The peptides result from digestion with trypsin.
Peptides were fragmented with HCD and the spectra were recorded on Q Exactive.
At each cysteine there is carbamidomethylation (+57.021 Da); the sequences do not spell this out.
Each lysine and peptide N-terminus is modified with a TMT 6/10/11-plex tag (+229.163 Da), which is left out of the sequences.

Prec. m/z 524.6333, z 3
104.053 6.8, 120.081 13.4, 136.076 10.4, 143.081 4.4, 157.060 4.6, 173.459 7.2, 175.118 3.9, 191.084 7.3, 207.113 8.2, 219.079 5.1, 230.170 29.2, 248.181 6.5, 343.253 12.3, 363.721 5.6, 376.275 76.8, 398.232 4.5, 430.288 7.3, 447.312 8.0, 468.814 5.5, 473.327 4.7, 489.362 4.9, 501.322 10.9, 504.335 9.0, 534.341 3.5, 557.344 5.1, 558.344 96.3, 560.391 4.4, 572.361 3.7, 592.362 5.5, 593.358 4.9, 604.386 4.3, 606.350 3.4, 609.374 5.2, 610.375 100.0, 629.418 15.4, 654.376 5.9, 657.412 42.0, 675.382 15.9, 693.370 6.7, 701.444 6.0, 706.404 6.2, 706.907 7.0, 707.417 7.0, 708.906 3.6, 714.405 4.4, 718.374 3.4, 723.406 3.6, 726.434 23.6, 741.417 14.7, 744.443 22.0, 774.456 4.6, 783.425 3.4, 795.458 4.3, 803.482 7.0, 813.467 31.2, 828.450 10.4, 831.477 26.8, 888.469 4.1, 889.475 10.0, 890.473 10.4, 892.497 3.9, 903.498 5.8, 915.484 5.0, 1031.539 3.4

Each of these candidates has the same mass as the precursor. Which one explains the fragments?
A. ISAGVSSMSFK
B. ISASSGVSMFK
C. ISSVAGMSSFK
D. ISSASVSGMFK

Answer: A, ISAGVSSMSFK. Series b and y, matched ions: 12 for A, 8 for B, 6 for C and 6 for D.

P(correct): 99%
Peak identities: 104.05 -> M immonium, 120.08 -> F immonium, 191.08 -> int(SM-CO), 219.08 -> int(SM), 230.17 -> intact tag, 343.25 -> b1, 376.28 -> y1, 430.29 -> b2, 473.33 -> a3, 501.32 -> b3, 558.34 -> b4, 592.36 -> y3-H2O, 610.38 -> y3, 629.42 -> a5, 657.41 -> b5, 723.41 -> y4-H2O, 726.43 -> b6-H2O, 741.42 -> y4, 744.44 -> b6, 803.48 -> a7, 813.47 -> b7-H2O, 828.45 -> y5, 831.48 -> b7, 915.48 -> y6, 1031.54 -> b9-H2O